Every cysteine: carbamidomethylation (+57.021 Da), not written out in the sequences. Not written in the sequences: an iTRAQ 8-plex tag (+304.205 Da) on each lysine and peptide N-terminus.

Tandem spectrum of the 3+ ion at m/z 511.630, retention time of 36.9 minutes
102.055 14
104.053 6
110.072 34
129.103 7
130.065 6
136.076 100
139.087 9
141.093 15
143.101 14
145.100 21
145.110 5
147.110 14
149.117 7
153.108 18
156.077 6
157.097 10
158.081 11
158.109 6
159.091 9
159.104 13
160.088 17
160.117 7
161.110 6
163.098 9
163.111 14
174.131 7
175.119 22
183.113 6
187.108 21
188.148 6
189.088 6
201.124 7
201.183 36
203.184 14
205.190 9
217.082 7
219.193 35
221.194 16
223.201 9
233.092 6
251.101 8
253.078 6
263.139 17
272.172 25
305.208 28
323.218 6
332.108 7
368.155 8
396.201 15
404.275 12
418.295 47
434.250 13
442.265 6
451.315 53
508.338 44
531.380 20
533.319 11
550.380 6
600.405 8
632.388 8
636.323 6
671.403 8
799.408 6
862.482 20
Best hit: LLSEDYGK (95%)
Modified residues: only the fixed ones
Chemical formula: C55[13C]14H113N15[15N]2O21
Calculated monoisotopic mass: 1531.8707 Da
Share of listed intensity explained: 33%
Taxon: Penaeus vannamei
Order not shown by the fragments: S3-D5
Explained peaks:
| m/z | ion |
|---|---|
| 102.06 | imm(E) |
| 136.08 | imm(Y) |
| 332.11 | int SED |
| 418.30 | b1 |
| 451.32 | y1 |
| 508.34 | y2 |
| 531.38 | b2 |
| 600.41 | b3-H2O |
| 671.40 | y3 |
| 862.48 | b5 |

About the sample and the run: This one is from Penaeus vannamei. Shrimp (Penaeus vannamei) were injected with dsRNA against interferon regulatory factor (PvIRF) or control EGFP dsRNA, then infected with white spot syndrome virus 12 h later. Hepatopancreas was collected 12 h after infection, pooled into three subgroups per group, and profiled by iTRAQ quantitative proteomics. Recorded for this sample: material: hepatopancreas; treatment: white spot syndrome virus infection; time: 12 h post infection. The peptides result from digestion with trypsin. Instrument of acquisition: Q Exactive HF.